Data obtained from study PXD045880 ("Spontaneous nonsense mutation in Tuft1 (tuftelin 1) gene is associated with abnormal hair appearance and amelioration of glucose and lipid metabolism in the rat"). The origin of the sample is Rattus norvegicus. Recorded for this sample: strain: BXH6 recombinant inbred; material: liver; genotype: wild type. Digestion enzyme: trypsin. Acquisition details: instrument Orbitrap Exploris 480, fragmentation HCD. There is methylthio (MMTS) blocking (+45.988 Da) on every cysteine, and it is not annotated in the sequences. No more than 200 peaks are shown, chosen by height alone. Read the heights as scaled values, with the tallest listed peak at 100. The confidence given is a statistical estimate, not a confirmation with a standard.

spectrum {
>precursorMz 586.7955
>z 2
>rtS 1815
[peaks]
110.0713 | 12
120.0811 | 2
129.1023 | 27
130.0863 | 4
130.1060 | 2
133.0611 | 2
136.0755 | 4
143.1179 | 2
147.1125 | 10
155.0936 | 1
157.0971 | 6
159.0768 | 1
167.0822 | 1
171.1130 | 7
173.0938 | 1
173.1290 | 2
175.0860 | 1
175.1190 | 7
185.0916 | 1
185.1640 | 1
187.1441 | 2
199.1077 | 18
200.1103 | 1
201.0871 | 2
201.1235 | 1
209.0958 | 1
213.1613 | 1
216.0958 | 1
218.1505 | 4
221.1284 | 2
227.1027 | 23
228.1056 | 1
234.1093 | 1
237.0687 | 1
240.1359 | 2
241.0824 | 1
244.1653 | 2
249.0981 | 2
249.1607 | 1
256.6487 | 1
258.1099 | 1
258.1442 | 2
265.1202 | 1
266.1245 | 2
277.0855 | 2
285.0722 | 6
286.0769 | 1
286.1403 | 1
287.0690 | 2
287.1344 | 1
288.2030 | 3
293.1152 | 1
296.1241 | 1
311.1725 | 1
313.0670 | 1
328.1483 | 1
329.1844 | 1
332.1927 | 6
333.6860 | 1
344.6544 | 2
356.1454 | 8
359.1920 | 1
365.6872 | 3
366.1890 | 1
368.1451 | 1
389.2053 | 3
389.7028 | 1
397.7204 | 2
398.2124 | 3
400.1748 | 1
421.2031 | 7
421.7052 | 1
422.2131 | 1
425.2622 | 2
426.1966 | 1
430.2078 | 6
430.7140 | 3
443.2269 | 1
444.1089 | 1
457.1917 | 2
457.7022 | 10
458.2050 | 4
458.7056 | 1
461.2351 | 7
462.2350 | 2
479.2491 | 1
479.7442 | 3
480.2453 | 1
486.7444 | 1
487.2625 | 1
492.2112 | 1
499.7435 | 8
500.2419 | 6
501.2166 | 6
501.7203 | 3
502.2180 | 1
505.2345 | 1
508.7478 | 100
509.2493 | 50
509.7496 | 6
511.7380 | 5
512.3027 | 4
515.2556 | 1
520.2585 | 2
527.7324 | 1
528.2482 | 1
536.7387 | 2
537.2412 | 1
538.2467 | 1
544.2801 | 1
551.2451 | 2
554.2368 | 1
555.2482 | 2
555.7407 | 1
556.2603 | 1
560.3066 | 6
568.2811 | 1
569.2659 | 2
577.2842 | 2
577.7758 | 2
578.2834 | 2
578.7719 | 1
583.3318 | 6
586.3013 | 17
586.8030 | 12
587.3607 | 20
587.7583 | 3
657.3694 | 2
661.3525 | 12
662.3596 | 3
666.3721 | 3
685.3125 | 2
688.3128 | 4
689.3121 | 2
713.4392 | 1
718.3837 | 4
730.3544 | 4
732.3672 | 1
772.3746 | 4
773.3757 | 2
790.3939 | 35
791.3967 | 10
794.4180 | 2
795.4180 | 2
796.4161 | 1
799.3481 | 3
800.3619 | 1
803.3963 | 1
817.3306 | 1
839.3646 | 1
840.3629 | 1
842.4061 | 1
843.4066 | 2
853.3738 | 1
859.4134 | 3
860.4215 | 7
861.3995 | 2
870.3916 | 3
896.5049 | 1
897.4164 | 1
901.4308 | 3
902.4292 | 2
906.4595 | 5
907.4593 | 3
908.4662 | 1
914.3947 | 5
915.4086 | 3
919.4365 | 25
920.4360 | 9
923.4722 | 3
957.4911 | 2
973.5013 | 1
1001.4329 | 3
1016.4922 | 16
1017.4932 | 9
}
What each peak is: 129.10: a2, 130.09: y1-NH3, 130.11: a2 M+1, 147.11: y1, 157.10: b2, 199.11: int(PE-CO), 200.11: int(PE-CO) M+1, 201.12: y2-NH3, 218.15: y2, 227.10: int(PE), 228.11: int(PE) M+1, 332.19: y3, 356.15: int(PEE), 443.23: y4-H2O, 457.19: int(PEET), 461.24: y4, 462.24: y4 M+1, 499.74: y9-H2O²⁺, 500.24: y9-H2O²⁺ M+1, 508.75: y9²⁺, 509.25: y9²⁺ M+1, 509.75: y9²⁺ M+2, 556.26: int(PEETV), 560.31: y5, 661.35: y6, 662.36: y6 M+1, 790.39: y7, 791.40: y7 M+1, 901.43: y8-H2O, 902.43: y8-H2O M+1, 919.44: y8, 920.44: y8 M+1, 1016.49: y9, 1017.49: y9 M+1
Proposed peptide: GVPEETVENAK
Posterior probability: 0.99
Lower-ranked matches: none in contention
Modifications: none; Molecular formula: C49H81N13O20; Calculated mass: 1171.5721 Da; Backbone bonds with an ion: 9 of 10; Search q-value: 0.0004; From protein: ATP-dependent RNA helicase (Ddx18, Q5XHY0); Residues: 72-82; Order not fixed by the main ion series: G1-V2
Another precursor seems to contribute: VASPEHNCLR (2+), giving 171.11: b2, 175.12: y1, 258.14: b3, 288.20: y2, 551.25: y4, 914.39: y7, 1001.43: y8